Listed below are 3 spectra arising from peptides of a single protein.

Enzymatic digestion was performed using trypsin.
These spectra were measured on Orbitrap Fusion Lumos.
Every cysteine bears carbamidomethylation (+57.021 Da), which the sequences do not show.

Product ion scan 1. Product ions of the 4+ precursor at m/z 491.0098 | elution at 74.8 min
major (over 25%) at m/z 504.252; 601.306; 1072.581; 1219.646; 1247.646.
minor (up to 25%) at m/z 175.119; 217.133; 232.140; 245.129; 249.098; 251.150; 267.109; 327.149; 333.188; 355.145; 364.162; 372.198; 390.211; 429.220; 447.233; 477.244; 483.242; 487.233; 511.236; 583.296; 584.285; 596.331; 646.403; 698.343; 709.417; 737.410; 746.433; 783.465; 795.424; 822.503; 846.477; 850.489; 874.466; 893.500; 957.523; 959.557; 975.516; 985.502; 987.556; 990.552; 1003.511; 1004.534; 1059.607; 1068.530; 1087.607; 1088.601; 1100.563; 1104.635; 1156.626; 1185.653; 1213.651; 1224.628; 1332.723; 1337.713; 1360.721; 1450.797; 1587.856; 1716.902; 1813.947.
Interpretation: FPEHLLRPPCLPGGGTGR, 99%
Peak annotations:
175.119 → y1
217.133 → a2
232.140 → y2
245.129 → b2
249.098 → internal EH-H2O
251.150 → internal HL
267.109 → internal EH
333.188 → y3
355.145 → internal PPC
364.162 → internal PEH
372.198 → y4-H2O
390.211 → y4
429.220 → y5-H2O
447.233 → y5
477.244 → internal PEHL
504.252 → y6
511.236 → b4
583.296 → y7-H2O
584.285 → y7-NH3
601.306 → y7
746.433 → internal PEHLLR
893.500 → b7
990.552 → b8
1059.607 → a9
1068.530 → y11
1087.607 → b9
1088.601 → b9 M+1
1219.646 → a10
1224.628 → y12
1247.646 → b10
1332.723 → a11
1337.713 → y13
1360.721 → b11
1450.797 → y14
1587.856 → y15
1716.902 → y16
1813.947 → y17

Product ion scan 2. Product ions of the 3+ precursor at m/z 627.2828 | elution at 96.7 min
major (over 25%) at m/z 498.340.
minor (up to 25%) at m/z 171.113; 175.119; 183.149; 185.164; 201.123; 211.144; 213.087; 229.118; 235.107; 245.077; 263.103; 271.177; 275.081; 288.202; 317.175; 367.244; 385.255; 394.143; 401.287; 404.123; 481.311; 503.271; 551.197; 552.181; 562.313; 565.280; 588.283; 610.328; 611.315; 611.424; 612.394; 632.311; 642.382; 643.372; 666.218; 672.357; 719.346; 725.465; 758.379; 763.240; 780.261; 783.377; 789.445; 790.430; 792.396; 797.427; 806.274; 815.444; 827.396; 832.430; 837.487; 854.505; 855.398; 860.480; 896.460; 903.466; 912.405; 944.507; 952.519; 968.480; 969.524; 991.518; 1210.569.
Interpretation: NCEFDNMDENLPIRI, 99%
Peak annotations:
183.149 → internal LP-CO
211.144 → internal LP
235.107 → internal FD-CO
245.077 → internal DE
263.103 → internal FD
271.177 → y2-NH3
275.081 → b2
288.202 → y2
367.244 → internal PIR
401.287 → y3
404.123 → b3
481.311 → y4-NH3
498.340 → y4
551.197 → b4
611.424 → y5
666.218 → b5
725.465 → y6
763.240 → b6-NH3
780.261 → b6
837.487 → y7-NH3
854.505 → y7

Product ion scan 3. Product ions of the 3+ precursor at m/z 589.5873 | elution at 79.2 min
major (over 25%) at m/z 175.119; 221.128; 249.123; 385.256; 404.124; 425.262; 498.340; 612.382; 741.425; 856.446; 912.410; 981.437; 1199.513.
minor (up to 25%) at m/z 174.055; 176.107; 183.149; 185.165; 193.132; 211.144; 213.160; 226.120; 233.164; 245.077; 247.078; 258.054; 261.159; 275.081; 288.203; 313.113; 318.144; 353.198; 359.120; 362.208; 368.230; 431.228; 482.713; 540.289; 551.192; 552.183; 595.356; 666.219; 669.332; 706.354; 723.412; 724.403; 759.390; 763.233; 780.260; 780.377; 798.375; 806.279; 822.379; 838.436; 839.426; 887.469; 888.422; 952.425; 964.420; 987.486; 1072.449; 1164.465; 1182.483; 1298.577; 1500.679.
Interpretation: NCEFDNMDENLPIR, 99%
Peak annotations:
175.119 → y1
183.149 → internal LP-CO
193.132 → y3++
211.144 → internal LP
245.077 → internal DE
258.054 → b2-NH3
275.081 → b2
288.203 → y2
359.120 → internal DEN
362.208 → y6-H2O++
368.230 → y3-NH3
385.256 → y3
404.124 → b3
498.340 → y4
551.192 → b4
595.356 → y5-NH3
612.382 → y5
666.219 → b5
723.412 → y6-H2O
724.403 → y6-NH3
741.425 → y6
763.233 → b6-NH3
780.260 → b6
838.436 → y7-H2O
839.426 → y7-NH3
856.446 → y7
987.486 → y8

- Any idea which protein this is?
  Uncharacterized protein (g.14010, A0A1B6GST4, Cuerna arida).

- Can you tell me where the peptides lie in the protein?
  FPEHLLRPPCLPGGGTGR (43-60), NCEFDNMDENLPIR (106-119), NCEFDNMDENLPIRI (106-120).

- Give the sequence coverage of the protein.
  Together they cover 33 out of 120 residues (28%).